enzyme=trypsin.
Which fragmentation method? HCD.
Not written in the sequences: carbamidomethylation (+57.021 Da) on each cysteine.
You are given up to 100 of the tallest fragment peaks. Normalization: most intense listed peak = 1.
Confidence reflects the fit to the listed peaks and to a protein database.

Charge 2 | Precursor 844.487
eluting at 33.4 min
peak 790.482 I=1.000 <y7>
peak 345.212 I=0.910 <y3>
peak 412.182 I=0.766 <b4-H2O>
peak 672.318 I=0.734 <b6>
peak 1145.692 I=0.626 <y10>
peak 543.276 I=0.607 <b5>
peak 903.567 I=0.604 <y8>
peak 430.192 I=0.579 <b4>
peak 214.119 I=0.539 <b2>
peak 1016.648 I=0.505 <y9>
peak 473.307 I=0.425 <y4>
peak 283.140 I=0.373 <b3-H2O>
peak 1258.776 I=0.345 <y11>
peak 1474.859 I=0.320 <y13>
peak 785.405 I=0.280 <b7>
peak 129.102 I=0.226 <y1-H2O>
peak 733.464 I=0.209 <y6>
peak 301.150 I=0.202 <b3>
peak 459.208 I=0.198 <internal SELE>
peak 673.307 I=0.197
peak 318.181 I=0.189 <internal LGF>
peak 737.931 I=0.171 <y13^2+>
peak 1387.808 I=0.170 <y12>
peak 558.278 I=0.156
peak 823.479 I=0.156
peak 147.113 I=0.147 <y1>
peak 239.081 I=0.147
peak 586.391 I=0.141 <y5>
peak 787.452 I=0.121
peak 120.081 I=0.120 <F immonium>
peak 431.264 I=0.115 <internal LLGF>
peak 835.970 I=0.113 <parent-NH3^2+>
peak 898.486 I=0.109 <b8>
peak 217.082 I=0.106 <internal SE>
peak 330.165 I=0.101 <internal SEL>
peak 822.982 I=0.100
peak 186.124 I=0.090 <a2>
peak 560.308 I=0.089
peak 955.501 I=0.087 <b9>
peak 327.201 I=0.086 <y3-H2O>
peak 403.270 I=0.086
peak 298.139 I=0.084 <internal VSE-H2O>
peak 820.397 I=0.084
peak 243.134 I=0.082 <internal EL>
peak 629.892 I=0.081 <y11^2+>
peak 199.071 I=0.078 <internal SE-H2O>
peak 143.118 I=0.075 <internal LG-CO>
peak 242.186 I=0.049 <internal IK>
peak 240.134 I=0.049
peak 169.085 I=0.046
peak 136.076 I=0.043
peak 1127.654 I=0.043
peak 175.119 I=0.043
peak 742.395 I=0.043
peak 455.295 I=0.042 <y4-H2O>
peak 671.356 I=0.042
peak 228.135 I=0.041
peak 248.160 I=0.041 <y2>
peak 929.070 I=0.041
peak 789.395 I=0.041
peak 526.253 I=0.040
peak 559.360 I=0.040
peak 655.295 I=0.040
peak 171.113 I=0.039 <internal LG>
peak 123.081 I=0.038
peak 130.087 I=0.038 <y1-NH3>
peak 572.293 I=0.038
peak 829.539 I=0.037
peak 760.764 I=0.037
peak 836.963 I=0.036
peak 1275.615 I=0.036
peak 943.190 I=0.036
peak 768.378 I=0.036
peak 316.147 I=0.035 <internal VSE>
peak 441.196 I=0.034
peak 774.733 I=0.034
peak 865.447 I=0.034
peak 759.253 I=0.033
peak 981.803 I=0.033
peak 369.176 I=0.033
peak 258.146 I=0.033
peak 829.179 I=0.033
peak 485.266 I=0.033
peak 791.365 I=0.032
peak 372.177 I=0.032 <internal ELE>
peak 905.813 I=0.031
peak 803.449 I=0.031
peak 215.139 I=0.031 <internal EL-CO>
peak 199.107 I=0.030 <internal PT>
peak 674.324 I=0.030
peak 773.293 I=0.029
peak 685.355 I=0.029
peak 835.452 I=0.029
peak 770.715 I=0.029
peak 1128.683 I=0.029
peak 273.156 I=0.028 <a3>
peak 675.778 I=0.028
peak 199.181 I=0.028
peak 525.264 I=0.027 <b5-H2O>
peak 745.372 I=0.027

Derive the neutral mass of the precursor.
1686.959 Da. Working: subtract the proton mass 1.00728 from the m/z, then multiply by 2.

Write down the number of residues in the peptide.
A total of 15 residues.

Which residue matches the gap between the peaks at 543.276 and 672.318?
Taking the difference yields 129.042, in agreement with glutamate (E), residue mass 129.043.

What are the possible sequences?
* (+43.01)-AVSELELLGFIKPTK - 0.99

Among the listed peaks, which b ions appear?
b2, b3, b4, b5, b6, b7, b8 and b9.

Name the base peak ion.
The peak at m/z 790.482 is assigned to y7, which represents the last 7 residues (GFIKPTK), charge 1+.

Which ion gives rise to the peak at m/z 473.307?
The peak at m/z 473.307 belongs to y4, i.e. the last 4 residues (KPTK), charge 1+.

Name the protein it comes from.
Origin recognition complex subunit 3 (ORC3, Q9UBD5), residues 683 to 697.